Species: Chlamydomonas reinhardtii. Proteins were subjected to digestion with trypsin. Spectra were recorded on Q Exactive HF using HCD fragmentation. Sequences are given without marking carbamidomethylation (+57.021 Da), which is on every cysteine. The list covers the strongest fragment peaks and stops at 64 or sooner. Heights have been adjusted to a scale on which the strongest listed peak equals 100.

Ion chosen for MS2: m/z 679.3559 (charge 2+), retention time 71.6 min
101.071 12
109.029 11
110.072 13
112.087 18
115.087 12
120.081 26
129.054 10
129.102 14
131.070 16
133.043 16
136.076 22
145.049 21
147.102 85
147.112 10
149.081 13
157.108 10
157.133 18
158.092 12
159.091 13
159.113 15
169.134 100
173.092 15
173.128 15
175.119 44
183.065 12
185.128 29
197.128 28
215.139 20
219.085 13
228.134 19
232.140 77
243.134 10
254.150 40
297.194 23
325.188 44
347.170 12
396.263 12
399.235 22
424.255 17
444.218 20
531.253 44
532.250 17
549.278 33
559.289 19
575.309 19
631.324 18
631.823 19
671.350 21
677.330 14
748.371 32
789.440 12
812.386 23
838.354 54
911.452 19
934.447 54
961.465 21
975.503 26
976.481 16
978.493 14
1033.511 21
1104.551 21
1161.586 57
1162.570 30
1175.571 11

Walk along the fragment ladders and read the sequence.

In neutral form, the 2+ precursor at m/z 679.3559 has a mass of 1356.697 Da.

Start at 19.018 (water plus a proton) and follow the y series from the C-terminus:
y1 175.119: +156.101 = R
y2 232.140: +57.021 = G
y? 549.278: +317.138 = a gap that may be M + W (this step gives no order)
y? 677.330: +128.052 = Q
y? 748.371: +71.041 = A
y? 934.447: +186.076 = W
y? 1033.511: +99.064 = V
y? 1104.551: +71.040 = A
y? 1161.586: +57.035 = G
The gap from the last y ion to the whole peptide (MH+) is 196.12, which corresponds to a gap that may be P + V (this step gives no order)

Reading from the N-terminal end, the b series starts at a proton (1.007):
b2 197.128: +196.121 = a gap that may be P + V (this step gives no order)
b3 254.150: +57.022 = G
b4 325.188: +71.038 = A
b5 424.255: +99.067 = V

Sequence with mass gaps: <196.121>GAVWAQ<317.138>GR.

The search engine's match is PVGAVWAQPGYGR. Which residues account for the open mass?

PV weighs 196.121, for the gap of 196.121.
PGY weighs 317.138, for the gap of 317.138.
Total: 1356.694 Da calculated, 1356.697 Da from the precursor.

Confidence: confident
Ions assigned: 169.134 a2; 232.140 y2; 1161.586 y11; 934.447 y8; 325.188 b4; 175.119 y1; 254.150 b3; 549.278 y5; 748.371 y7; 197.128 b2; 297.194 a4; 136.076 Imm-Y; 1104.551 y10; 1033.511 y9; 228.134 internal VGA; 112.087 Imm-R-NH3; 424.255 b5; 532.250 y5-NH3; 677.330 y6; 159.091 Imm-W; 158.092 y1-NH3; 101.071 Imm-Q; 396.263 a5; 157.108 y1-H2O